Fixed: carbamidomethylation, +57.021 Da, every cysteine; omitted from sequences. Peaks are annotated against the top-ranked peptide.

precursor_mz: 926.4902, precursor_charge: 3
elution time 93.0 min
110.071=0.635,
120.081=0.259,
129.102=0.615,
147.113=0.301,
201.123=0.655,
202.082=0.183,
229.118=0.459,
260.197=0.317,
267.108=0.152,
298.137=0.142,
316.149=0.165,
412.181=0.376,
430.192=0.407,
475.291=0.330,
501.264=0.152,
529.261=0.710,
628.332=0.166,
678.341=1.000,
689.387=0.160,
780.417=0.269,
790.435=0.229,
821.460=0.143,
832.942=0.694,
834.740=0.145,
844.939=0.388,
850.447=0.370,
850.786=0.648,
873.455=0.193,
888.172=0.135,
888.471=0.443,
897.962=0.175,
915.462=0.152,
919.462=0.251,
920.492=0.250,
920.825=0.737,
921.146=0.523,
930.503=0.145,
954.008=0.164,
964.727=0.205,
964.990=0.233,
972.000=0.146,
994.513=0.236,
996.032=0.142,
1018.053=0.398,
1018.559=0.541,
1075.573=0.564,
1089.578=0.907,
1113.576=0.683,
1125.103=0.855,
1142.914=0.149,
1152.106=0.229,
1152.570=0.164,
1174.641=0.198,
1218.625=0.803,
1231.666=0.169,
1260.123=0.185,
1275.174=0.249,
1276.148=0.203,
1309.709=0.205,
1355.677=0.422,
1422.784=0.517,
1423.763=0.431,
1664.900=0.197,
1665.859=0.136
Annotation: 147.11 is y1 +K, 260.20 is y2 +L, 475.29 is y4 +NT, 689.39 is y6 +VD, 790.44 is y7 +T, 919.46 is y8 +E, 1089.58 is y10 +GL, 1218.63 is y11 +E, 1355.68 is y12 +H, 678.34 is y12++, 1664.90 is y15 +PVL, 832.94 is y15++, 954.01 is y17++ +LE, 1018.05 is y18++ +K, 1075.57 is y19++ +D, 1125.10 is y20++ +V, 1174.64 is y21++ +V, 1231.67 is y22++ +N, 1275.17 is y23++ +S, 850.45 is y23+++, 229.12 is b2 +DL, 316.15 is b3 +S, 430.19 is b4 +N, 529.26 is b5 +V, 628.33 is b6 +V, 1113.58 is b10, 1309.71 is b12 +PV, 1422.78 is b13 +L, 780.42 is b14++ +H, 844.94 is b15++ +E, 873.46 is b16++ +G, 994.51 is b18++ +LE, 1152.11 is b21++ +TVD, 129.10 is y1-H2O, 888.47 is y16-H2O++, 298.14 is b3-H2O, 412.18 is b4-H2O, 201.12 is a2, 501.26 is a5, 920.49 is parent-H2O+++, 920.83 is parent-NH3+++, 202.08 is int(SN), 267.11 is int(HE), 110.07 is H immonium, 850.79 is y23+++ M+1, 1018.56 is y18++ M+1
Plausible peptides:
- DLSNVVDKLEPVLHEGLETVDNTLK: 99%
Error: -0.2 ppm | Stretches of unproven order: D1-L2, L9-E10, P11-V12, V20-D21, N22-T23

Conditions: In terms of species, the sample is from Homo sapiens. Peptides were fragmented with HCD.